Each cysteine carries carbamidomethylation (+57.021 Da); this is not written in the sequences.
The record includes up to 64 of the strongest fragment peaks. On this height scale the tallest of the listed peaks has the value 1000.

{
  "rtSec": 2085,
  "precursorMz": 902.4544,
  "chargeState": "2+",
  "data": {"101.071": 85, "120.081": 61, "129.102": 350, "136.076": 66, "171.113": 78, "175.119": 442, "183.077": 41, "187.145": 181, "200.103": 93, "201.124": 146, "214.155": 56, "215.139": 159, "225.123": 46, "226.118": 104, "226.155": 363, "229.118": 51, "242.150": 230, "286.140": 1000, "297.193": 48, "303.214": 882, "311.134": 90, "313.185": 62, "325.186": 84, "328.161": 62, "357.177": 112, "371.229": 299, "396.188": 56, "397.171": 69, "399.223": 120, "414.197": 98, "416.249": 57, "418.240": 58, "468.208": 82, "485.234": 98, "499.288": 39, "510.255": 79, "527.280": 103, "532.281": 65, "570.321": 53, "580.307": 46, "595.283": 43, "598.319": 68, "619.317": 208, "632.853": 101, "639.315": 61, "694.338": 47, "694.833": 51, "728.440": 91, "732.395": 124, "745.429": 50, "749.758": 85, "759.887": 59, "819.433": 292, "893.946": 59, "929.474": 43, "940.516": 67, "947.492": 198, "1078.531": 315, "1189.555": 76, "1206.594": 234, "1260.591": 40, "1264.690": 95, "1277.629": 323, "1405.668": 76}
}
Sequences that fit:
  LGDLQAQMQSLSNDKR (0.99)
PTMs: none | Chemical formula: C73H126N24O27S | Precursor error: -0.1 ppm | Bonds covered: 14 of 15 | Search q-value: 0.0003 | Residues whose order the peaks leave open: L1-G2
Explained peaks: y1 = 175.119, y2 = 303.214, y3 = 418.240, y4 = 532.281, y5 = 619.317, y6 = 732.395, y7 = 819.433, y8 = 947.492, y9 = 1078.531, y10 = 1206.594, y11 = 1277.629, y11++ = 639.315, y12 = 1405.668, y13++ = 759.887, b2 = 171.113, b3 = 286.140, b4 = 399.223, b5 = 527.280, b6 = 598.319, y8-H2O = 929.474, y10-NH3 = 1189.555, y10-NH3++ = 595.283, y11-NH3 = 1260.591, y12-H2O++ = 694.338, y12-NH3++ = 694.833, b5-NH3 = 510.255, b6-H2O = 580.307, a4 = 371.229, a5 = 499.288, a6 = 570.321, precursor-NH3++ = 893.946, int(QA) = 200.103, int(SL) = 201.124, int(LQ-CO) = 214.155, int(DL) = 229.118, int(LQ) = 242.150, int(LQA) = 313.185, int(QAQ) = 328.161, int(DLQ) = 357.177, int(GDLQ) = 414.197, Imm-Q = 101.071

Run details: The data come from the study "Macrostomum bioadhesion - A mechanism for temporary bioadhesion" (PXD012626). Sample species: Macrostomum lignano. Sample details: strain: DV1. Protease: trypsin. Instrument: Q Exactive; fragmentation: HCD.